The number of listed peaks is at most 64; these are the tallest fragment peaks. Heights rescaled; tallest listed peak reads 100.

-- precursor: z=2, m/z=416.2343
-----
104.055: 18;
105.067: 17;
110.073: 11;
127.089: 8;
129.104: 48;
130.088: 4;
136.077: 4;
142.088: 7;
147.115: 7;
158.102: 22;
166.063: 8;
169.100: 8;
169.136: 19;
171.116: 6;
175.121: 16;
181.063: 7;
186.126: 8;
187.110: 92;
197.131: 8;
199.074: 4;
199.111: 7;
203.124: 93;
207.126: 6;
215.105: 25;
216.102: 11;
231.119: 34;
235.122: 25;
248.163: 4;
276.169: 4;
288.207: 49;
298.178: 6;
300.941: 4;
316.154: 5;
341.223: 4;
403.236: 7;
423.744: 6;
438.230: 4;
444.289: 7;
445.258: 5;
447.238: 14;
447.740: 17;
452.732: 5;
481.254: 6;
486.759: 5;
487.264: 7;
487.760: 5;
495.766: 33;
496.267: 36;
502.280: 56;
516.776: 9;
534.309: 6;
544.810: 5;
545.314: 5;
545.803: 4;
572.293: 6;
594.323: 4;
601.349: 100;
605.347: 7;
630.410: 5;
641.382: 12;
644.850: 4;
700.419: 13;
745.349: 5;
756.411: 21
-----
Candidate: MVVGAQAR (0.99)
Molecular formula: C34H62N12O10S | Theoretical neutral mass: 830.4433 Da | Error: +13.0 ppm | Share of listed intensity explained: 33% | Bond coverage: 5 of 7 | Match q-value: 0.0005 | Neutral mass: 830.454 Da | Residues whose order the peaks leave open: A5-A7
Peak assignments: y1 175.121; y4 445.258; y5 502.280; y6 601.349; y7 700.419; b2 231.119; a2 203.124; imm(M) 104.055

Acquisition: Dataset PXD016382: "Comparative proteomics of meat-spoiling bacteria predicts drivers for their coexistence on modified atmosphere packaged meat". Experimental condition: material: bacterial cells; medium: meat simulation medium; time: exponential growth phase. The proteins underwent trypsin digestion. Run on Q Exactive HF-X, fragmented with HCD.